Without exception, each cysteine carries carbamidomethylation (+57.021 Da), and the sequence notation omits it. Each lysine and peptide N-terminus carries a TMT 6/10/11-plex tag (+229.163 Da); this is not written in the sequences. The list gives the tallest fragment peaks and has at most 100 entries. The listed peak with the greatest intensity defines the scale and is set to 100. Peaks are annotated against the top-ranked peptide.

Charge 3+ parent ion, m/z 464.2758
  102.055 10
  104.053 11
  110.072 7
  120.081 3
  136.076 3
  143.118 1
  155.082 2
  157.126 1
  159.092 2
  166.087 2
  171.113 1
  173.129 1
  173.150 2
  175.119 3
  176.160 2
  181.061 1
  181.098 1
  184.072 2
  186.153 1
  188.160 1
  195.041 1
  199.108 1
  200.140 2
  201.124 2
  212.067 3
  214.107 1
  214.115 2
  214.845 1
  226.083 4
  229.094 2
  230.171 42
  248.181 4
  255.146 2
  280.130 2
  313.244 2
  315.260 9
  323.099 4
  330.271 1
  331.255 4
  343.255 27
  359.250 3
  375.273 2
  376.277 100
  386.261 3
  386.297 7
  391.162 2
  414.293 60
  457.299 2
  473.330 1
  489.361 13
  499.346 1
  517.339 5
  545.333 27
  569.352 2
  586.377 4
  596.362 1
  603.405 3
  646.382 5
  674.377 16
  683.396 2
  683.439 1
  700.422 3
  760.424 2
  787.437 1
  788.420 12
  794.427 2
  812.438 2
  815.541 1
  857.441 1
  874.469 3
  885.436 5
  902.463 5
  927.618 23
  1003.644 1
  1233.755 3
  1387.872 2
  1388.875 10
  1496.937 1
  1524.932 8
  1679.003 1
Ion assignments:
y1	376.277
b2	414.293
tag ion	230.171
b3	545.333
b1	343.255
b4	674.377
y2	489.361
b5	788.420
imm. M	104.053
imm. E	102.055
a1	315.260
a2	386.297
a4	646.382
b6	902.463
a3	517.339
b6-NH3	885.436
y3-NH3	586.377
y3	603.405
a6	874.469
y1-NH3	359.250
y4-NH3	700.422
a5	760.424
internal NN	229.094
Putative peptide: LAMENNIK, firm, 99%
Modified residues: only the fixed ones
Elemental formula: C55[13C]8H109N13[15N]2O17S
Calculated mass: 1389.8056 Da
Error: +0.0 ppm
Intensity explained: 72%
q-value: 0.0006
Residues whose order the peaks leave open: none

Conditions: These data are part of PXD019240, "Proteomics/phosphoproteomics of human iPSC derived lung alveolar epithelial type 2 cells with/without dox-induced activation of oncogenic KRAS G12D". Organism of origin: Homo sapiens. Experimental condition: strain: iPSC line with NKX2-1 GFP and SFTPC tdTomato reporters; material: iPSC-derived alveolar epithelial type 2 cells; genotype: doxycycline-inducible KRAS G12D in AAVS1; extract: whole proteome; tmt mix: doxycycline vs vehicle. Proteolysis: trypsin. The peptides were measured on Q Exactive HF-X. Fragment m/z values are singly charged equivalents where a charge could be assigned, and as recorded otherwise.